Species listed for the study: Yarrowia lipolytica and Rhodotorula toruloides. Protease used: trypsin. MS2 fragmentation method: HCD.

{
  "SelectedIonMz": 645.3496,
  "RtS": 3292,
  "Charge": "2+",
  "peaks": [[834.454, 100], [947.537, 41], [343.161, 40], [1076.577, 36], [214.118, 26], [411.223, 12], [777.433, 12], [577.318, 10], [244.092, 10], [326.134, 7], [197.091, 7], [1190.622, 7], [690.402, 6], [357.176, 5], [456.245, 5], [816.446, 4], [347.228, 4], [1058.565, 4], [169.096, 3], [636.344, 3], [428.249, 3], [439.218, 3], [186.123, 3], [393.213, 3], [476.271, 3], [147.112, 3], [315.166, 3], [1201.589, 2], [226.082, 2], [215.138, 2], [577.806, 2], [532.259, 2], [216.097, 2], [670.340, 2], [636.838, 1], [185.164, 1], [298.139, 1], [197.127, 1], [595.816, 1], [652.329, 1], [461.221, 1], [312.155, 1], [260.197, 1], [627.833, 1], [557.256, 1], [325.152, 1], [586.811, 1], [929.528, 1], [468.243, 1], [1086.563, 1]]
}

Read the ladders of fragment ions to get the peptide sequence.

At charge 2+, a precursor m/z of 645.3496 gives a neutral mass of 1288.685 Da.

y-ion series, C-terminus onward, starting at 19.018 (water plus a proton):
y1 147.112: +128.094 = K
y2 260.197: +113.085 = L/I
y3 347.228: +87.031 = S
y4 476.271: +129.043 = E
y5 577.318: +101.047 = T
y6 690.402: +113.084 = L/I
y7 777.433: +87.031 = S
y8 834.454: +57.021 = G
y9 947.537: +113.083 = L/I
y10 1076.577: +129.040 = a gap consistent with E
y11 1190.622: +114.045 = N
The whole peptide (MH+) lies 99.07 above the last y ion, matching V

Here is the b series, read from the N-terminus and starting from a proton (1.007):
b2 214.118: +213.111 = a gap (could be G + R, or N + V, in either order)
b3 343.161: +129.043 = a gap consistent with E
b4 456.245: +113.084 = L/I

Partial sequence: VN[gap 129.043]LGSLTESLK. Leu and Ile weigh the same, so both are written L.

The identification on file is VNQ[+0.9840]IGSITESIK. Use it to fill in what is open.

Gap 129.043 -> Q[+0.9840] (129.043)
Peptide mass: 1288.687 Da (calculated).

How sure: secure
Ions assigned:
147.112 y1
186.123 a2
197.091 b2-NH3
197.127 internal-IT-H2O
214.118 b2
215.138 internal-IT
216.097 internal-NQ[+0.9840]-CO
244.092 internal-NQ[+0.9840]
260.197 y2
315.166 a3
325.152 b3-H2O
326.134 b3-NH3
343.161 b3
347.228 y3
357.176 internal-NQ[+0.9840]I
428.249 a4
439.218 b4-NH3
456.245 b4
476.271 y4
577.318 y5
586.811 y11-H2O^2+
595.816 y11^2+
636.344 parent-H2O^2+
636.838 parent-NH3^2+
690.402 y6
777.433 y7
816.446 y8-H2O
834.454 y8
929.528 y9-H2O
947.537 y9
1058.565 y10-H2O
1076.577 y10
1190.622 y11